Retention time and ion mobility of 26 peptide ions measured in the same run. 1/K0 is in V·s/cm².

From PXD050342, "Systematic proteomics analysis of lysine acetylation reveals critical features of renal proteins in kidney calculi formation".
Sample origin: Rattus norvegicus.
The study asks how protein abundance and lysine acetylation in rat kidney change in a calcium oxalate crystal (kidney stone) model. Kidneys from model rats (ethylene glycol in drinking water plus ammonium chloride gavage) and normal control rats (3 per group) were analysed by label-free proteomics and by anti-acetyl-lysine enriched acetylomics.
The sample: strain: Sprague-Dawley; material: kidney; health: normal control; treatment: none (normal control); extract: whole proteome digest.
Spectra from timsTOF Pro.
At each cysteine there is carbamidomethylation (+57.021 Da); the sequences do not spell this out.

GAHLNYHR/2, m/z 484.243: 6.7 min, 1/K0 0.833
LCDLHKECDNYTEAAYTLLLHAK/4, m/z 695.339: 65.6 min, 1/K0 0.961
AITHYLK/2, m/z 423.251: 12.8 min, 1/K0 0.816
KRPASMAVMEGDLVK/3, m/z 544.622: 29.9 min, 1/K0 0.816
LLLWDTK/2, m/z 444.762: 57.6 min, 1/K0 0.812
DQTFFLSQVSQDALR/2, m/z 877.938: 76.6 min, 1/K0 1.113
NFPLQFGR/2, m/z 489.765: 54.0 min, 1/K0 0.849
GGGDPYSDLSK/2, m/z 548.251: 18.9 min, 1/K0 0.877
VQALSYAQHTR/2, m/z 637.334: 14.9 min, 1/K0 0.997
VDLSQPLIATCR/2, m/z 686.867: 49.3 min, 1/K0 0.990
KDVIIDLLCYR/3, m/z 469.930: 69.0 min, 1/K0 0.785
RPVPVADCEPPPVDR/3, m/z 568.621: 24.0 min, 1/K0 0.770
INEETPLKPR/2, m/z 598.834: 14.8 min, 1/K0 0.947
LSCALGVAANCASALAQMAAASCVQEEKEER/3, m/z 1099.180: 78.2 min, 1/K0 1.298
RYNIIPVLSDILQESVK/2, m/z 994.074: 80.8 min, 1/K0 1.244
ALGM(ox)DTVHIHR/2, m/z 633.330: 13.3 min, 1/K0 0.972
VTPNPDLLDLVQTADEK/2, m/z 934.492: 76.0 min, 1/K0 1.171
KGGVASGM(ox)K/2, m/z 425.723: 4.1 min, 1/K0 0.772
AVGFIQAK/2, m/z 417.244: 26.7 min, 1/K0 0.791
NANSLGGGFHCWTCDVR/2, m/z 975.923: 43.1 min, 1/K0 1.188
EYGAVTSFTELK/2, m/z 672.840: 51.1 min, 1/K0 0.981
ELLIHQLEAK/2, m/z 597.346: 38.1 min, 1/K0 0.980
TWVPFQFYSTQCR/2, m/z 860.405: 75.6 min, 1/K0 1.080
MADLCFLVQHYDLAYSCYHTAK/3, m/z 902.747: 74.0 min, 1/K0 1.136
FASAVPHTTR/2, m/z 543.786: 11.9 min, 1/K0 0.910
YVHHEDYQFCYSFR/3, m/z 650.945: 37.8 min, 1/K0 0.896